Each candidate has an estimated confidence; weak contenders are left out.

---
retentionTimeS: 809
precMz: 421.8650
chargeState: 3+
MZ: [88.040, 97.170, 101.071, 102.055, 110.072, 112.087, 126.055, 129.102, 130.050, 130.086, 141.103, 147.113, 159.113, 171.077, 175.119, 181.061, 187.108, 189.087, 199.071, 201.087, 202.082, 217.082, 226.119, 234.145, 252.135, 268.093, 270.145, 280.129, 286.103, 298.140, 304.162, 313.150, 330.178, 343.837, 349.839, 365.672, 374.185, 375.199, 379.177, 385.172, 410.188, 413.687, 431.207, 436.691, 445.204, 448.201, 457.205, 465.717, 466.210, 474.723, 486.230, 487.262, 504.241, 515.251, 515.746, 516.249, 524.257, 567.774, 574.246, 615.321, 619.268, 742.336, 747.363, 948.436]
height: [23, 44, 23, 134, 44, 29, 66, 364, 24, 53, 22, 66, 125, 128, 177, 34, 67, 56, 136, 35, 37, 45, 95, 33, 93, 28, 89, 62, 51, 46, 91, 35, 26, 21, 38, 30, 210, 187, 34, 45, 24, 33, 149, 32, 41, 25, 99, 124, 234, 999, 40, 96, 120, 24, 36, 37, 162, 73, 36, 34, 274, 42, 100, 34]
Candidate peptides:
1) ESVSNKDEAER: very high
Modifications: none
Explained intensity: 69%
Backbone bonds with an ion: 10 of 10
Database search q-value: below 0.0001
From protein: Short stop, isoform H (shot, A1Z9J3)
Residues: 5714-5724
Species: Drosophila melanogaster
Precursor neutral mass: 1262.573 Da
Order taken from the database: none
Peak identities: 474.723: y8²⁺, 619.268: y5, 466.210: y8-NH3²⁺, 374.185: y6²⁺, 375.199: y3, 175.119: y1, 524.257: y9²⁺, 431.207: y7²⁺, 199.071: b2-H2O, 102.055: a1, 159.113: internal-SV-CO, 465.717: y8-H2O²⁺, 504.241: y4, 747.363: y6, 304.162: y2, 567.774: y10²⁺, 187.108: internal-SV, 189.087: a2, 298.140: b3-H2O, 217.082: b2, 385.172: b4-H2O, 742.336: b7-H2O, 445.204: internal-SNKD, 486.230: y4-H2O, 349.839: y9³⁺, 202.082: internal-SN, 516.249: y9-NH3²⁺ isotope, 515.746: y9-NH3²⁺, 201.087: internal-EA, 948.436: y8, 365.672: y6-NH3²⁺, 112.087: imm(R-NH3), 330.178: internal-SNK, 515.251: y9-H2O²⁺, 88.040: imm(D)

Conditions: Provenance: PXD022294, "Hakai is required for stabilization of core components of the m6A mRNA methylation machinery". This sample is of Drosophila melanogaster origin. Recorded for this sample: strain: S2R+; material: cells; genotype: control knockdown (lacZ dsRNA). The protein sample was treated with trypsin for digestion. Instrument = Q Exactive Plus; fragmentation = HCD.